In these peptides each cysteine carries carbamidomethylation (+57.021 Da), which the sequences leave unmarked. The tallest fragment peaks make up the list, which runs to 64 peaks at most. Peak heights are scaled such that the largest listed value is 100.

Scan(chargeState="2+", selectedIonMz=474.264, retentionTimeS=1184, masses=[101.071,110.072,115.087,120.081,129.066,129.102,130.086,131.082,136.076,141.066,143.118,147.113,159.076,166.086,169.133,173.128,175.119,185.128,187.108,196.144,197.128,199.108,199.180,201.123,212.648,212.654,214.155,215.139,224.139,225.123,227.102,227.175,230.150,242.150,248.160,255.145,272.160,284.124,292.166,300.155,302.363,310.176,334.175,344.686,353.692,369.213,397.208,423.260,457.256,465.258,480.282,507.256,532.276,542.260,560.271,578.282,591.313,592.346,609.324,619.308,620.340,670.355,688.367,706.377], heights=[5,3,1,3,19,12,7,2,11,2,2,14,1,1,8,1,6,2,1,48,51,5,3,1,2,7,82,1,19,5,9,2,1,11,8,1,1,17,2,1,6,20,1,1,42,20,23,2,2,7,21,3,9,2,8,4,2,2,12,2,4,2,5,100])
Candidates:
1. QIPEGIYK 99%
Mods: none | Formula: C44H70N10O13 | Intensity explained: 66% | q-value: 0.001 | Precursor neutral mass: 946.513 Da
Fragment annotation: [(101.071, "a1"), (129.102, "y1-H2O"), (130.086, "y1-NH3"), (136.076, "immonium Y"), (147.113, "y1"), (199.108, "internal PE-CO"), (214.155, "a2"), (224.139, "b2-H2O"), (225.123, "b2-NH3"), (227.102, "internal PE"), (242.150, "b2"), (284.124, "internal PEG"), (292.166, "y2-H2O"), (300.155, "internal EGI"), (310.176, "y2"), (334.175, "internal GIY"), (344.686, "y6-H2O^2"), (353.692, "y6^2"), (397.208, "internal IPEG"), (423.260, "y3"), (465.258, "p-H2O^2"), (480.282, "y4"), (507.256, "b5-H2O"), (560.271, "internal PEGIY"), (591.313, "y5-H2O"), (609.324, "y5"), (620.340, "b6-H2O"), (688.367, "y6-H2O"), (706.377, "y6")]

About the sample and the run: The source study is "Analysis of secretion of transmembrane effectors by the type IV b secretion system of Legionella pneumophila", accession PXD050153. The biological source of the sample is Legionella pneumophila. Proteolytic enzyme: trypsin. Data were collected with HCD fragmentation on Q Exactive.